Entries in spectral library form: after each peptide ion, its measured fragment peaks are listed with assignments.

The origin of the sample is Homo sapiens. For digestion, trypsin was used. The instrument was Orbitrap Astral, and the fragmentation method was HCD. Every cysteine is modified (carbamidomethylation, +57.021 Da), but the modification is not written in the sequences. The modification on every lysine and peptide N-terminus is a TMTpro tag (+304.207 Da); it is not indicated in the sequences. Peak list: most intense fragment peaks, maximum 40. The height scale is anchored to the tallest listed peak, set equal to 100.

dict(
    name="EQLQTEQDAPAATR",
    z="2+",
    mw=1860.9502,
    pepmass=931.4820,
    mz_array=np.array([110.071,175.122,230.170,276.165,406.265,434.257,498.267,515.293,517.274,562.313,568.317,586.328,646.398,675.402,684.338,741.337,760.455,778.734,803.459,826.372,829.412,830.414,860.401,879.430,917.003,920.103,959.476,1034.540,1059.503,1115.491,1170.551,1300.664,1418.264,1429.706,1656.795,1684.810,1701.814,1702.823,1704.835,1707.836]),
    intensity_array=np.array([14.55,13.94,15.30,7.87,13.18,19.11,20.47,18.88,15.32,23.91,9.91,100.00,9.03,21.38,8.09,7.67,8.37,13.07,27.34,9.55,11.04,23.16,9.24,8.05,8.48,8.37,10.77,12.98,24.66,8.26,10.59,11.97,7.97,11.60,10.46,15.22,10.78,20.94,20.42,10.50]),
    ann=["","y_1","","y_2","a_1","b_1","y_5-NH3","y_5","","b_2","y_6-H2O","y_6","","b_3","y_7-NH3","","","","b_4","","y_8","","","","","","","","y_10","","y_11-NH3","y_12","","","","","","","",""]
)
Posterior probability: 99%